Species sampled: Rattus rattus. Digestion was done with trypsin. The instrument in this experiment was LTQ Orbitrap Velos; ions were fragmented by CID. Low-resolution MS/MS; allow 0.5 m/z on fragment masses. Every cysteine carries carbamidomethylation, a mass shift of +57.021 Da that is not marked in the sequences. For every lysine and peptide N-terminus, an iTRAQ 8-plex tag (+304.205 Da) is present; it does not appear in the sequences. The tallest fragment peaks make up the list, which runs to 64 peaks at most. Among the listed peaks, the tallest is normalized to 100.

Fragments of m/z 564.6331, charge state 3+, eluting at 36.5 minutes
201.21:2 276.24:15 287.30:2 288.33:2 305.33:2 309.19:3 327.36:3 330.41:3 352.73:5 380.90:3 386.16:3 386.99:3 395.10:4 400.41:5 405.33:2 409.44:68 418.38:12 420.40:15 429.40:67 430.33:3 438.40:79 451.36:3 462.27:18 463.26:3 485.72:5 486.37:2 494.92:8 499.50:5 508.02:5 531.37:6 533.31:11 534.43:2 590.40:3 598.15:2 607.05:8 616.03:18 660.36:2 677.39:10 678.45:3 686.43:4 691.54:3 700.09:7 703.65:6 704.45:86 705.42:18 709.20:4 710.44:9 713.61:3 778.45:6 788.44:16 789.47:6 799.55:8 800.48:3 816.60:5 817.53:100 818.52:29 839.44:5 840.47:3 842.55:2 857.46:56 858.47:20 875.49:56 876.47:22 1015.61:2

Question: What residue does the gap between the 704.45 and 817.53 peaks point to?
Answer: The gap comes to 113.08. The residue that fits is leucine or isoleucine (L/I), residue mass 113.08.

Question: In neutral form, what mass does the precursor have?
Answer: Neutral mass: 1690.877 Da; formula: (m/z − 1.00728) × 3.

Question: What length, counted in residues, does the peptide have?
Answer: 13 residues long.

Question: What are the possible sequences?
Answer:
#1 LDGNLPTQSGETR | near certain

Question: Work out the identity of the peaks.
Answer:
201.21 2 unknown
276.24 15 y2
287.30 2 unknown
288.33 2 unknown
305.33 2 unknown
309.19 3 unknown
327.36 3 unknown
330.41 3 unknown
352.73 5 unknown
380.90 3 unknown
386.16 3 unknown
386.99 3 unknown
395.10 4 unknown
400.41 5 unknown
405.33 2 y3
409.44 68 b5^2+
418.38 12 b1
420.40 15 unknown
429.40 67 y8-H2O^2+
430.33 3 unknown
438.40 79 y8^2+
451.36 3 unknown
462.27 18 y4
463.26 3 y4 isotope
485.72 5 unknown
486.37 2 unknown
494.92 8 y9^2+
499.50 5 unknown
508.02 5 unknown
531.37 6 y5-H2O
533.31 11 b2
534.43 2 b2 isotope
590.40 3 b3
598.15 2 unknown
607.05 8 b9-H2O^2+
616.03 18 b9^2+
660.36 2 y6-NH3
677.39 10 y6
678.45 3 y6 isotope
686.43 4 b4-H2O
691.54 3 unknown
700.09 7 unknown
703.65 6 unknown
704.45 86 b4
705.42 18 b4 isotope
709.20 4 unknown
710.44 9 unknown
713.61 3 unknown
778.45 6 y7
788.44 16 unknown
789.47 6 unknown
799.55 8 b5-H2O
800.48 3 unknown
816.60 5 unknown
817.53 100 b5
818.52 29 b5 isotope
839.44 5 unknown
840.47 3 unknown
842.55 2 unknown
857.46 56 unknown
858.47 20 unknown
875.49 56 y8
876.47 22 y8 isotope
1015.61 2 b7

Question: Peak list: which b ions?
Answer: b1, b2, b3, b4, b5, b7 and b9.

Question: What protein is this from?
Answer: Tubulin-specific chaperone D (Tbcd, A0A8I5ZJB6, Rattus norvegicus), residues 170 to 182 (shared; other genes: 1).

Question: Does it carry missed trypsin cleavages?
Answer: There are none.